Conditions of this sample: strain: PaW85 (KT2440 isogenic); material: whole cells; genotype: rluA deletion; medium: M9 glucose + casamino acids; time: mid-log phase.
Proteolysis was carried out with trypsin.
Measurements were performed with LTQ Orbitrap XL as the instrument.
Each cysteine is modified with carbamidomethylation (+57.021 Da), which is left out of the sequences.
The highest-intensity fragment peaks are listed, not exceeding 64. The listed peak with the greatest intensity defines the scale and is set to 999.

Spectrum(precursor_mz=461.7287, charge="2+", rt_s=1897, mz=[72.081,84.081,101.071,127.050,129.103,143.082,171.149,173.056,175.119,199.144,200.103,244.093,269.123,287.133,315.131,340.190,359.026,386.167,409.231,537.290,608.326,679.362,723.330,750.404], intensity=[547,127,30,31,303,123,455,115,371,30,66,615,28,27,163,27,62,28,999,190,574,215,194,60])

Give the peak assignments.
ion	m/z
y1	175.119
y3	409.231
y4	537.290
y5	608.326
y6	679.362
y6++	340.190
y7	750.404
b2	173.056
b3	244.093
b4	315.131
b5	386.167
a4	287.133
internal AA	143.082
internal AQ	200.103
imm. Q	101.071

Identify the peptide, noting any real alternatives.
GDAAAQPHR (prob. 99%)

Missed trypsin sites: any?
Missed sites: 0.

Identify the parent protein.
Energy-dependent translational throttle protein EttA (ettA, Q88Q24), residues 539 to 547.

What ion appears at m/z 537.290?
m/z 537.290 is identified as y4, representing the last 4 residues (QPHR), charge 1+.